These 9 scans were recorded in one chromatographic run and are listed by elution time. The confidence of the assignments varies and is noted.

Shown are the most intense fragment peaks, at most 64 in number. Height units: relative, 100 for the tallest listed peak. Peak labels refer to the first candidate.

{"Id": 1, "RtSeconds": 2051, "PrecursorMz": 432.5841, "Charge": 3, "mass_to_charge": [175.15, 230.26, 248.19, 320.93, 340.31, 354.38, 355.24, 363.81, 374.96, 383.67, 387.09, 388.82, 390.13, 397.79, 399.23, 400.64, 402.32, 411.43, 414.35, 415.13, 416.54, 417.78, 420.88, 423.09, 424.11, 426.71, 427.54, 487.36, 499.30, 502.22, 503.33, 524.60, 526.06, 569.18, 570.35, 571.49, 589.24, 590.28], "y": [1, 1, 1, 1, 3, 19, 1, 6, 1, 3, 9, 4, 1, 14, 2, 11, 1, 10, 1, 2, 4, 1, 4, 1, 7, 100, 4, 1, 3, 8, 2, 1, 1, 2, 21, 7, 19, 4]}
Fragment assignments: 354.38 = b(5)(2+) | 363.81 = y(7)(2+) | 388.82 = b(6)-H2O(2+) | 397.79 = b(6)(2+) | 426.71 = precursor-H2O(3+) | 499.30 = b(3) | 502.22 = y(5) | 503.33 = y(5) iso1 | 570.35 = b(4) | 571.49 = b(4) iso1 | 589.24 = y(6) | 590.28 = y(6) iso1
Rank 1: [+229.1629]-VAVAHSAGQAR
Match confidence: good, 85%
Could also be: none found

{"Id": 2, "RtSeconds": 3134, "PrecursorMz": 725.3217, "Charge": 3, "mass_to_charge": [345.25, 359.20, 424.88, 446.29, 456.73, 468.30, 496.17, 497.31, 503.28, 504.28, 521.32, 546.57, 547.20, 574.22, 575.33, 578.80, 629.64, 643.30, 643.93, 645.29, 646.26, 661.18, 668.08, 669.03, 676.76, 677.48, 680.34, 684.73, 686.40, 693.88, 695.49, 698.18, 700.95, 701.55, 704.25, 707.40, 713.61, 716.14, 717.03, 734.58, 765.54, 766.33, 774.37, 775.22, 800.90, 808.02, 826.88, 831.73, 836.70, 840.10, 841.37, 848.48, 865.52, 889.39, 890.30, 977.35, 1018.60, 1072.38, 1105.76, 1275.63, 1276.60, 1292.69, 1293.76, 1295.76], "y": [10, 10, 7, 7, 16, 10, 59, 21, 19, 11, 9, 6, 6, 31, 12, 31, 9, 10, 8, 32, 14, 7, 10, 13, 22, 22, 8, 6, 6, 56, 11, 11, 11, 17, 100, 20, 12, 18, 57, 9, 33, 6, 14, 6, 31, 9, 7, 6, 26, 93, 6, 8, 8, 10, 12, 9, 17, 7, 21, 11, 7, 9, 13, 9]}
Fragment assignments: 359.20 = y(3) or b(1) | 446.29 = y(4) | 456.73 = b(6)(2+) | 468.30 = a(2) | 496.17 = b(2) | 497.31 = b(2) iso1 | 503.28 = y(5) | 521.32 = b(7)(2+) | 574.22 = y(6) | 575.33 = y(6) iso1 | 578.80 = b(8)(2+) | 643.30 = b(9)(2+) | 645.29 = y(7) | 646.26 = y(7) iso1 | 680.34 = y(13)-H2O(2+) | 700.95 = b(10)(2+) | 765.54 = b(11)(2+) | 774.37 = y(8) | 775.22 = y(8) iso1 | 800.90 = b(12)(2+) | 836.70 = b(13)(2+) | 840.10 = y(16)(2+) | 889.39 = y(9)
Rank 1: [+229.1629]-EHPGM[+15.9949]DEDEDEAAGSALR
Match confidence: firm, 99%
Could also be: none found

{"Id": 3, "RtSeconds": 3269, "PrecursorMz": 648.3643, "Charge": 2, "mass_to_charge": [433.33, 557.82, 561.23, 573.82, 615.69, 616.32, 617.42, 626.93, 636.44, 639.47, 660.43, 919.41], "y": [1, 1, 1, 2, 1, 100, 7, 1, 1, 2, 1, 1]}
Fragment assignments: 433.33 = y(2) | 639.47 = precursor-H2O(2+)
Rank 1: [+229.1629]-M[+15.9949]C[+57.0215]VVQGK[+229.1629]
Match confidence: good, 90%
Could also be: none found

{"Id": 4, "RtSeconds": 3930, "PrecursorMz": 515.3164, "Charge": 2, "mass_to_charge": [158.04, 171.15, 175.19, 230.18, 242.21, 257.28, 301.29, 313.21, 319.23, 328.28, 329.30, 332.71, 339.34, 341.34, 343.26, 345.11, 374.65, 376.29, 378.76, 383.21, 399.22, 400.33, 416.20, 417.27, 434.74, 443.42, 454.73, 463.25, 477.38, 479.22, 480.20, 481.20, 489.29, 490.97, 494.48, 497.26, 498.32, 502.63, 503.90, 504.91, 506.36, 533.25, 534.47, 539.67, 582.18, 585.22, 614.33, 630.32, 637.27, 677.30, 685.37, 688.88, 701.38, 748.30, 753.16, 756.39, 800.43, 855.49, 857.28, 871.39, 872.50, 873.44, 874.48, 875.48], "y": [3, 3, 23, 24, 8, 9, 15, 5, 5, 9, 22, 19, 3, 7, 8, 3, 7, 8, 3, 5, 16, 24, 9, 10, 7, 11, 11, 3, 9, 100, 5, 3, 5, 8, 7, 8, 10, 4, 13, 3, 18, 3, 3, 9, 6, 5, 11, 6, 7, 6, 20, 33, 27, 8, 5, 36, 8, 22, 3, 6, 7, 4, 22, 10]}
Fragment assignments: 158.04 = y(1)-NH3 | 175.19 = y(1) | 301.29 = a(1) | 328.28 = y(3)-NH3 | 329.30 = b(1) | 345.11 = y(3) | 399.22 = y(4)-NH3 | 400.33 = b(2) | 416.20 = y(4) | 497.26 = b(3)-H2O | 498.32 = y(5)-NH3 | 506.36 = precursor-H2O(2+) | 614.33 = b(4) | 630.32 = y(6) | 685.37 = b(5) | 701.38 = y(7) | 756.39 = b(6) | 855.49 = b(7)
Rank 1: [+229.1629]-VADVAAVR
Match confidence: fair, 80%
Could also be: none found

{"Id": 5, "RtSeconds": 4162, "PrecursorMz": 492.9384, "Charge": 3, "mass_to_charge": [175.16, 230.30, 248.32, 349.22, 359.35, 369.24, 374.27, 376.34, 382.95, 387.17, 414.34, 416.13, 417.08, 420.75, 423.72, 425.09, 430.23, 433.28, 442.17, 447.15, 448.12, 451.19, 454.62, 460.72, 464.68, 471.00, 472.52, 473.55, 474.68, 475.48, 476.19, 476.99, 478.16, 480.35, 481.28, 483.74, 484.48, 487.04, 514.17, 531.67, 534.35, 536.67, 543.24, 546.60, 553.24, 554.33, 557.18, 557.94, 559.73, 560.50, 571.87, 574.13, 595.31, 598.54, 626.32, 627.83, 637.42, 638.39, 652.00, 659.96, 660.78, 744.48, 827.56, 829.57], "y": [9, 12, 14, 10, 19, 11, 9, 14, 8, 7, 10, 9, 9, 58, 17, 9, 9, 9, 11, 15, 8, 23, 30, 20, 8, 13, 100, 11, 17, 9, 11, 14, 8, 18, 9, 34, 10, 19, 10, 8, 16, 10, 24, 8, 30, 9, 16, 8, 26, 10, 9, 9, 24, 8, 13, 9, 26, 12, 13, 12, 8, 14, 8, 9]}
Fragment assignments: 175.16 = y(1) | 359.35 = y(3) | 420.75 = b(5)(2+) | 433.28 = y(7)(2+) | 546.60 = y(9)(2+) | 595.31 = b(8)(2+) or b(3)-NH3 | 637.42 = y(5) | 638.39 = y(5) iso1 | 652.00 = b(9)(2+)
Rank 1: [+229.1629]-REPIDYDALR
Match confidence: good, 95%
Could also be: none found

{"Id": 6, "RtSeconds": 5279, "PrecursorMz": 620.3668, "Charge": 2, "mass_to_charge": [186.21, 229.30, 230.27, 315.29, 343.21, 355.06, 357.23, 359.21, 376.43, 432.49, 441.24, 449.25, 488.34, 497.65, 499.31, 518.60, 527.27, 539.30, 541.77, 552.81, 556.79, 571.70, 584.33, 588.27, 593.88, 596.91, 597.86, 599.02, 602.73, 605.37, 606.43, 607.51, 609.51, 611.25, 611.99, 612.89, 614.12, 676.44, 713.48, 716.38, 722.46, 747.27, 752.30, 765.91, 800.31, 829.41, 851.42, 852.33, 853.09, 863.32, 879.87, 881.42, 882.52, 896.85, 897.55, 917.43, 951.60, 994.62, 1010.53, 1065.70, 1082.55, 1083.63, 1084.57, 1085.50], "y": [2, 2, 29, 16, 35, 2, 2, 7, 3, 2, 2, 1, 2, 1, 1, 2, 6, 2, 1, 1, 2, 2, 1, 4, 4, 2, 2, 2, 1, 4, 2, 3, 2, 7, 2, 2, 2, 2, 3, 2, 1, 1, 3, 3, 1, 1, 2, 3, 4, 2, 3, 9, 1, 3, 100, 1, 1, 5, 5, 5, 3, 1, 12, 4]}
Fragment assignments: 315.29 = a(1) | 343.21 = b(1) | 359.21 = y(3) | 527.27 = b(3) | 713.48 = y(6) | 752.30 = b(5) | 881.42 = b(6) | 882.52 = b(6) iso1 | 897.55 = y(8) | 994.62 = b(7) | 1065.70 = b(8)
Rank 1: [+229.1629]-LPSPQELAR
Match confidence: good, 95%
Could also be: none found

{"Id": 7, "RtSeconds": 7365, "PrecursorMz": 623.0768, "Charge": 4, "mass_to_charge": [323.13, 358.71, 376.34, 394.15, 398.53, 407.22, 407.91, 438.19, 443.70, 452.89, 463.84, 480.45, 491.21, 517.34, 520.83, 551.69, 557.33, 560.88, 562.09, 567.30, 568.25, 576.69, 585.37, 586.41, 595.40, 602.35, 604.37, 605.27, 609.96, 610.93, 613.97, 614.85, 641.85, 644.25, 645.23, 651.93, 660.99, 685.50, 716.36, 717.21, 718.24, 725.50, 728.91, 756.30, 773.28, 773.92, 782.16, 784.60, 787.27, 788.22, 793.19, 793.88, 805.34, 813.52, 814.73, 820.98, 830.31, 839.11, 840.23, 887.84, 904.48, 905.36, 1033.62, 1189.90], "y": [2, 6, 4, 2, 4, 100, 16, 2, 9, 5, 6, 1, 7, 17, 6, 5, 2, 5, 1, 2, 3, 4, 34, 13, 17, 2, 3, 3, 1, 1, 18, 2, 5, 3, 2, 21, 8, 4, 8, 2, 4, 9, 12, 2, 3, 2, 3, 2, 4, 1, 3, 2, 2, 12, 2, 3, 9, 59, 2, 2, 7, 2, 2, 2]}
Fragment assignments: 358.71 = y(4)(2+) | 376.34 = y(1) | 407.22 = y(5)(2+) | 463.84 = y(6)(2+) | 491.21 = y(2) | 517.34 = b(7)(2+) | 520.83 = y(7)(2+) | 585.37 = y(8)(2+) | 595.40 = b(9)-H2O(2+) | 604.37 = b(9)(2+) | 641.85 = y(9)(2+) | 651.93 = b(10)-H2O(2+) | 660.99 = b(10)(2+) | 685.50 = y(10)(2+) | 716.36 = y(4) | 717.21 = y(4) iso1 | 718.24 = b(4) | 725.50 = b(11)(2+) | 728.91 = y(11)(2+) | 805.34 = b(5) | 813.52 = y(5) | 830.31 = b(13)-H2O(2+) or b(13)-NH3(2+) | 839.11 = b(13)(2+) | 904.48 = b(6) | 905.36 = b(6) iso1
Rank 1: [+229.1629]-VEMESVESSLENLPPQDK[+229.1629]
Match confidence: firm, 99%
Could also be: none found

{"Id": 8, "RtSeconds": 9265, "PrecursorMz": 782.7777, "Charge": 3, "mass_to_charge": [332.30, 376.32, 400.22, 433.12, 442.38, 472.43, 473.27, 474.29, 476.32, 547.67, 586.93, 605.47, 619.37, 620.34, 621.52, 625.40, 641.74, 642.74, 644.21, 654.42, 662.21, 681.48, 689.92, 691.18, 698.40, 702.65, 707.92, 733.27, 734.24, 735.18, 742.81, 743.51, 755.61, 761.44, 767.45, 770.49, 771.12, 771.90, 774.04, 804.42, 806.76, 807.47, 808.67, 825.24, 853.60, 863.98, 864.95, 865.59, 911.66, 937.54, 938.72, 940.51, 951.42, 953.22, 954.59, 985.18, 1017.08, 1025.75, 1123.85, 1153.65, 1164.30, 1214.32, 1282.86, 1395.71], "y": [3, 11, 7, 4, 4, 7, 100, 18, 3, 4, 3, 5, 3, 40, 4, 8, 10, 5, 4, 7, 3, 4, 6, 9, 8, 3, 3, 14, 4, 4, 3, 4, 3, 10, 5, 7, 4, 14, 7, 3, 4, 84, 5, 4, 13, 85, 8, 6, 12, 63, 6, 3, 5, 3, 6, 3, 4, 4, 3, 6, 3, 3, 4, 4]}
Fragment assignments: 376.32 = y(1) | 400.22 = b(2) | 473.27 = y(2) | 474.29 = y(2) iso1 | 620.34 = y(3) | 621.52 = y(3) iso1 | 625.40 = b(4) | 641.74 = b(10)(2+) | 698.40 = b(11)(2+) | 733.27 = y(4) | 734.24 = y(4) iso1 | 771.90 = b(12)(2+) | 804.42 = y(5) | 807.47 = b(13)(2+) | 853.60 = b(6) | 863.98 = b(14)(2+) | 937.54 = b(15)(2+) | 951.42 = y(6) | 954.59 = b(7) | 1025.75 = b(8) | 1153.65 = b(9) | 1282.86 = b(10) | 1395.71 = b(11)
Rank 1: [+229.1629]-GLPQDITAQEIM[+15.9949]ALFPK[+229.1629]
Match confidence: firm, 99%
Could also be: none found

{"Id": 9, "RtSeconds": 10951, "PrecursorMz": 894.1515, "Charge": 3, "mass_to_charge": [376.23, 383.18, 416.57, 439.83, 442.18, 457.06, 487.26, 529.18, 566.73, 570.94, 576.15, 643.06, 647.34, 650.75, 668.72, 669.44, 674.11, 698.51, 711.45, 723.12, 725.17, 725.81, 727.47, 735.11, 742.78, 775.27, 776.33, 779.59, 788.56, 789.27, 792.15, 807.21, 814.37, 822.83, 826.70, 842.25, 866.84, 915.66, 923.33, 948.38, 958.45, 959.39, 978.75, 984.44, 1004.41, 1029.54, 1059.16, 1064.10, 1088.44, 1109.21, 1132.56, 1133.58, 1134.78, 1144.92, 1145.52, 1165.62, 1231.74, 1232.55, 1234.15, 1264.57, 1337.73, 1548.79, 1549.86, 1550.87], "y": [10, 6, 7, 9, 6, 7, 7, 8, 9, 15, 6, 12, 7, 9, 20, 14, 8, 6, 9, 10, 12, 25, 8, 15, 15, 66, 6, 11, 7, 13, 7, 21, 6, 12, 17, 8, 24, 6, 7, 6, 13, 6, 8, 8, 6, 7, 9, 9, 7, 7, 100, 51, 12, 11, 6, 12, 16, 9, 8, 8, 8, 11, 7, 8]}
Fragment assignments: 566.73 = y(9)(2+) | 576.15 = y(4) | 647.34 = y(5) | 668.72 = b(11)(2+) | 725.81 = b(12)(2+) | 775.27 = b(13)(2+) | 789.27 = y(6)-H2O | 807.21 = y(6) or y(14)-NH3(2+) | 826.70 = b(5) | 984.44 = y(18)(2+) | 1132.56 = y(9) | 1133.58 = y(9) iso1 | 1231.74 = y(10) | 1232.55 = y(10) iso1 | 1548.79 = b(13) | 1549.86 = b(13) iso1
Rank 1: [+229.1629]-LIEQLAGPLGDLVPDLC[+57.0215]AC[+57.0215]LQR
Match confidence: good, 90%
Could also be: none found

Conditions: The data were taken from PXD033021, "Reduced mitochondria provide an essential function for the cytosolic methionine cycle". The biological source of the sample is Paratrimastix pyriformis. Conditions of this sample: material: cells; tmt channels: differential centrifugation subcellular fractions (LOPIT). The peptides come from proteins digested with trypsin. Acquired on Orbitrap Fusion with CID. Fragment tolerance: 0.5 m/z.